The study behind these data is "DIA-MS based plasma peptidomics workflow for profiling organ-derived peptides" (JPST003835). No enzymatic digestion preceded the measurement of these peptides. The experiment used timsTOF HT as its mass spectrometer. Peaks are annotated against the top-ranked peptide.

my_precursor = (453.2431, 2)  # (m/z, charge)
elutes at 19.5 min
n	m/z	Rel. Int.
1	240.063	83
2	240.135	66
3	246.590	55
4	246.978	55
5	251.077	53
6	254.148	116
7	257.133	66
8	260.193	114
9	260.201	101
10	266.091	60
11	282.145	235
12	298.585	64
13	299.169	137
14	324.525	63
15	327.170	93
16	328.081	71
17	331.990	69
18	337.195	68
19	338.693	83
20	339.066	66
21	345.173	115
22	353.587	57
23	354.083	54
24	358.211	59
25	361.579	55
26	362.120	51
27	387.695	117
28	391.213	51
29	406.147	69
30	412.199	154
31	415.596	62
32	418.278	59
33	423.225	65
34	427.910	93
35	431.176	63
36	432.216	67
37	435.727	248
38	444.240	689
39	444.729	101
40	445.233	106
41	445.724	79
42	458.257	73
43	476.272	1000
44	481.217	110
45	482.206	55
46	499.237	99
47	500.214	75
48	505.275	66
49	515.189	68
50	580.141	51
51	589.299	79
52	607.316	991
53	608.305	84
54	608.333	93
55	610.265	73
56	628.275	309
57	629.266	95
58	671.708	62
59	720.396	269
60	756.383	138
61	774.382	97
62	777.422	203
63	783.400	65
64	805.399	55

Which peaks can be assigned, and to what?
y2 +KL: 260.19
y4 +SE: 476.27
y5 +M: 607.32
y6 +I: 720.40
y7 +G: 777.42
b3 +QGI: 299.17
b7: 774.38
b7^2: 387.70
y4-H2O: 458.26
y5-H2O: 589.30
b3-NH3: 282.15
b4-H2O: 412.20
b5-H2O: 499.24
b5-NH3: 500.21
b6-H2O: 628.28
b6-NH3: 629.27
b7-H2O: 756.38
prec-H2O^2: 444.24
prec-NH3^2: 444.73
prec-NH3^2 M+1: 445.23

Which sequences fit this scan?
1. QGIMSEKL [99%]

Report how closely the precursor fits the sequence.
The calculated m/z is 453.2417, so the error is +3.1 ppm.

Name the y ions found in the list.
y2, y4, y5, y6 and y7.

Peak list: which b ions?
b3 and b7.

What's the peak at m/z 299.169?
That peak, m/z 299.169, is b3: the first 3 residues (QGI), charge 1+.